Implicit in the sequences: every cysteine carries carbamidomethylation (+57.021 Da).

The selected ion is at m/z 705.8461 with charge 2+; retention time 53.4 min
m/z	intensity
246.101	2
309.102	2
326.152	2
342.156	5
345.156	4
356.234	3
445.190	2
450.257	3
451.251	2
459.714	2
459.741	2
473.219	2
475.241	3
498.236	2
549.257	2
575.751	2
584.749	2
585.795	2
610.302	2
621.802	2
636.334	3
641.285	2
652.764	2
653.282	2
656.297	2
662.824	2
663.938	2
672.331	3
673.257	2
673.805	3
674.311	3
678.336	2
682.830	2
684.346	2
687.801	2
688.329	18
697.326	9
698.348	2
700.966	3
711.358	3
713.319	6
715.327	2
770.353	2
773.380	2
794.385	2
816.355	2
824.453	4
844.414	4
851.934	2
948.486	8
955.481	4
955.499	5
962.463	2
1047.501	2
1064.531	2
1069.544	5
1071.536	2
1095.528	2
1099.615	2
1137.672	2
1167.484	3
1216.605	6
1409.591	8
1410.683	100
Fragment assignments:
342.156  b3
450.257  y4
697.326  precursor-NH3 2+
824.453  y7
955.499  y8
1069.544  y9
1216.605  y10
1410.683  precursor
Proposed peptides:
1) GHFNMINFTTTK [90%]
PTMs: none | Formula: C63H95N17O18S | Theoretical neutral mass: 1409.6762 Da | Mass error: +1.0 ppm | Intensity explained: 47% | Residues whose order the peaks leave open: G1-H2, I6-F8, T9-K12

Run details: Origin (species): Flavobacterium johnsoniae. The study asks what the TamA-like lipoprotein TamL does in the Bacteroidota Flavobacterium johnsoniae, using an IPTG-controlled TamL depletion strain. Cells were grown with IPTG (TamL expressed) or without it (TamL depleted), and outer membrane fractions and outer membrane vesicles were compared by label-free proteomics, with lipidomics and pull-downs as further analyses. Experimental condition: medium: CYE medium. Digest: trypsin. Tandem mass spectra were obtained on timsTOF Pro.